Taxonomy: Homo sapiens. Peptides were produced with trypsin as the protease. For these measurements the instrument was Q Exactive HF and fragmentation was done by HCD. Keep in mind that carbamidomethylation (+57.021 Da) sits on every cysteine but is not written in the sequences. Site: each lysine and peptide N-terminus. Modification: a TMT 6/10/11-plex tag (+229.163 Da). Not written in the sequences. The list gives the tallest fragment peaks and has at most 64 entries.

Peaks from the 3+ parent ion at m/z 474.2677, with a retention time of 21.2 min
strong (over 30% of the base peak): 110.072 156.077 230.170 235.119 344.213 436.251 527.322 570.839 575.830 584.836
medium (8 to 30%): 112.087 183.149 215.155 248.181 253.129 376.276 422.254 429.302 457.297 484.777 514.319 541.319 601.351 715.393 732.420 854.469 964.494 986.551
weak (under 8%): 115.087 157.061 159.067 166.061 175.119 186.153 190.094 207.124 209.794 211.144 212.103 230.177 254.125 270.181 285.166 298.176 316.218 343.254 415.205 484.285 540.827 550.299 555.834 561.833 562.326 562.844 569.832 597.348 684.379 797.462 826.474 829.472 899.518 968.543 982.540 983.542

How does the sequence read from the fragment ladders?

Precursor m/z 474.2677 at 3+ works out to 1419.781 Da neutral mass.

Starting from water plus a proton (19.018), the y series reads from the C-terminus:
y1 156.077: +137.059 = H
y2 253.129: +97.052 = P
y? 550.299: +297.170 = unidentified residues
y? 964.494: +414.195 = unidentified residues
How far from the last y ion to MH+? 456.29 = tentatively A + R, or L/I + N, or Q + V, after taking off the terminal +229.16, order unknown

b series, reading in from the N-terminus, initial value a proton (1.007):
b1 344.213: +343.206 = N with the terminal +229.16
b2 457.297: +113.084 = L/I
b3 514.319: +57.022 = G
b4 601.351: +87.032 = S
b5 715.393: +114.042 = N
b7 968.543: +253.150 = tentatively P + R, order unknown

From b 715.393, y 550.299 and the neutral mass: 156.10 = R
From b 968.543, y 550.299 and the neutral mass: 97.05 = P
From b 968.543, y 253.129 and the neutral mass: 200.12 = tentatively L/I + S, or T + V, order unknown

Partial sequence: NLGSNRP<gap 200.12>PH. Mass does not tell L from I, so L stands for either.

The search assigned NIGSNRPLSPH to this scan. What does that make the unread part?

LS accounts for the 200.12 gap (calc. 200.116).
Whole peptide: calculated 1419.779 Da, measured 1419.781.

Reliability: 0.99
Fragment assignments: 156.077 y1, 253.129 y2, 550.299 y5, 964.494 y9, 344.213 b1, 457.297 b2, 514.319 b3, 601.351 b4, 715.393 b5, 436.251 b6²⁺, 968.543 b7, 484.777 b7²⁺, 541.319 b8²⁺, 584.836 b9²⁺, 235.119 y2-H2O, 854.469 b6-NH3, 575.830 b9-H2O²⁺, 316.218 a1, 429.302 a2, 183.149 int(PL-CO), 211.144 int(PL), 298.176 int(PLS), 415.205 int(GSNR), 110.072 Imm-H, 112.087 Imm-R-NH3, 230.170 tag ion